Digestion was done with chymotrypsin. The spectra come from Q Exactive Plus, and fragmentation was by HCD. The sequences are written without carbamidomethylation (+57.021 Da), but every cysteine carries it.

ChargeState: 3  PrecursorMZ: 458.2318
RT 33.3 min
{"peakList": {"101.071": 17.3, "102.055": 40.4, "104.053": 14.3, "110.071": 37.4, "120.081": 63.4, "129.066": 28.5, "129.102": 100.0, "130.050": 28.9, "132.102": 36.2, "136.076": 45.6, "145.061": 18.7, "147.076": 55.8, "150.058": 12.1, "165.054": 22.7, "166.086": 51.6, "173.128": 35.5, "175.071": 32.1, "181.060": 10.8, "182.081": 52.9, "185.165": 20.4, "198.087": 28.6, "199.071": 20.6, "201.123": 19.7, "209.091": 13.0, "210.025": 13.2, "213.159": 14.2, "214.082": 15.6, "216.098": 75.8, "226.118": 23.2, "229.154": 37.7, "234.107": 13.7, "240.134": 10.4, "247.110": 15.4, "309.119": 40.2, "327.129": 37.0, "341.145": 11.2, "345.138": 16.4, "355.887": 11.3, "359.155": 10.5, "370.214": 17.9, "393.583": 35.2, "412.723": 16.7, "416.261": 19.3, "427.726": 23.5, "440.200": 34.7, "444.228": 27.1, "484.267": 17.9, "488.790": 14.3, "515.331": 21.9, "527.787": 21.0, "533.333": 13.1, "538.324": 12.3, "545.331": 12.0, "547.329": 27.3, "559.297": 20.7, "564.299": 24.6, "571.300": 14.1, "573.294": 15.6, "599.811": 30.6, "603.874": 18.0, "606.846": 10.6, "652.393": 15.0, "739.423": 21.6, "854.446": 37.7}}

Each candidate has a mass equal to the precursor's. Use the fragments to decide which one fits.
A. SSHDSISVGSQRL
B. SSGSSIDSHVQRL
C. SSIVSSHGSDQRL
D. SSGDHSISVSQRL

B, SSGSSIDSHVQRL. The b and y ions that match come to 5 for A, 13 for B, 4 for C and 5 for D.

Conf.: 99%
Identified fragments: 147.08 = a2, 854.45 = y7, 110.07 = Imm-H, 132.10 = y1, 175.07 = b2, 599.81 = y11++, 427.73 = y7++, 515.33 = y4, 739.42 = y6, 527.79 = y9++, 416.26 = y3, 370.21 = y6++, 484.27 = y8++, 101.07 = Imm-Q, 214.08 = b3-H2O, 652.39 = y5, 571.30 = y10++